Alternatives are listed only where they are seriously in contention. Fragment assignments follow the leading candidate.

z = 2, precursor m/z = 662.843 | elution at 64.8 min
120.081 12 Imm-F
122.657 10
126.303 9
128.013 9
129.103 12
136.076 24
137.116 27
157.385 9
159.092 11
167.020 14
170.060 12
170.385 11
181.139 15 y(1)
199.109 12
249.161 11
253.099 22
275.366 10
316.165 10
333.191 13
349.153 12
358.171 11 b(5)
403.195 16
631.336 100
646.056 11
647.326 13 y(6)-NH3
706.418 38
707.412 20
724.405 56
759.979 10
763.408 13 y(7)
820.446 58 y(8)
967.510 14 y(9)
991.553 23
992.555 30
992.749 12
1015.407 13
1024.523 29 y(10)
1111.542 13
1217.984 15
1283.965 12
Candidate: GGVSGFGVPPASMR[+6.0201]
Probability: 0.90
Alternative assignments: -
Mods: a heavy SILAC label on R14
Formula: C51[13C]6H91N17O17S
Calculated mass: 1323.6701 Da
Protein: Derlin-1 (DERL1, Q9BUN8)
Residues: 215-228

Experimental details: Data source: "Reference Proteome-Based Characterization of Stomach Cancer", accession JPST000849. Organism of origin: Homo sapiens. Experimental condition: strain: SNU-1; material: cells; health: stomach cancer; fraction: fraction 7. Enzyme used for proteolysis: trypsin. Spectra from Q Exactive, fragmentation method HCD.